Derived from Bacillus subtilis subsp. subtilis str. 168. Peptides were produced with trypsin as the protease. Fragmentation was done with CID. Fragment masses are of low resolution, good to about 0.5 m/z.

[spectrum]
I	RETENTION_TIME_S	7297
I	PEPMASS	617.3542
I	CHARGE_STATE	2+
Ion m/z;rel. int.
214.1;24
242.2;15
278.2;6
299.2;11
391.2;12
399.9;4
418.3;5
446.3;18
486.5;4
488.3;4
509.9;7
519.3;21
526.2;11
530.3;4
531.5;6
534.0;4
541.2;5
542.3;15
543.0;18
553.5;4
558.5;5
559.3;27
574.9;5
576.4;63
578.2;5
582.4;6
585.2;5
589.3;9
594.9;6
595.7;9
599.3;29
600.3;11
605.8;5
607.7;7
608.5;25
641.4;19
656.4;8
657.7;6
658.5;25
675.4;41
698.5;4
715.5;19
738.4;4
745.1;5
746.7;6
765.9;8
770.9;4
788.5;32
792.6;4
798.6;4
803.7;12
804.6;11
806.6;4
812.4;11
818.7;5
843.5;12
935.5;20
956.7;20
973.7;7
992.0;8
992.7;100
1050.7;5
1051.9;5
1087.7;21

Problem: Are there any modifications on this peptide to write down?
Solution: Yes; carbamidomethylation on the N-terminus.

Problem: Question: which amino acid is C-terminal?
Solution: Lysine, symbol K.

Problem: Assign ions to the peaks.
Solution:
- 278.2: y2 +MK
- 391.2: y3 +I
- 519.3: y4 +Q
- 576.4: y5 +G
- 675.4: y6 +V
- 788.5: y7 +L
- 935.5: y8 +F
- 992.7: y9 +G
- 553.5: y10²⁺ +I
- 242.2: b2 +(cam)-AI
- 299.2: b3 +G
- 446.3: b4 +F
- 559.3: b5 +L
- 658.5: b6 +V
- 715.5: b7 +G
- 843.5: b8 +Q
- 956.7: b9 +I
- 1087.7: b10 +M
- 214.1: a2
- 418.3: a4
- 608.5: precursor-H2O²⁺

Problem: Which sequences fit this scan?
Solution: (cam)-AIGFLVGQIMK (90%)

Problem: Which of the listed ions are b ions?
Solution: b2, b3, b4, b5, b6, b7, b8, b9 and b10.

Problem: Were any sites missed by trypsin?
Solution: None.